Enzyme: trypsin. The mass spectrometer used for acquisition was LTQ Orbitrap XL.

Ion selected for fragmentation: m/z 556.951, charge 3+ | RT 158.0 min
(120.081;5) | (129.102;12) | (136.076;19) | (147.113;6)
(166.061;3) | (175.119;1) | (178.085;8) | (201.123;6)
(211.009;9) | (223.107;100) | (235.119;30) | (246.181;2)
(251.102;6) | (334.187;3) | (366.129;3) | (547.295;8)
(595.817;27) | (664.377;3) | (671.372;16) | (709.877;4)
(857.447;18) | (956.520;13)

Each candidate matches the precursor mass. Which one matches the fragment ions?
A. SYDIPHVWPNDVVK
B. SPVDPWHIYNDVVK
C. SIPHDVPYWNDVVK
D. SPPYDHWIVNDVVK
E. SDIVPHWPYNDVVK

Answer: A, SYDIPHVWPNDVVK. Matched b and y fragment ions: 10 for A, 2 for B, 3 for C, 2 for D and 2 for E.

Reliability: very high
Fragment matches: {"y1-18": 129.102, "imm. Y": 136.076, "y1": 147.113, "a2": 223.107, "internal PH": 235.119, "y2": 246.181, "b2": 251.102, "internal PHV": 334.187, "b3": 366.129, "y9^2": 547.295, "y10^2": 595.817, "y6": 671.372, "y12^2": 709.877, "y7": 857.447, "y8": 956.520}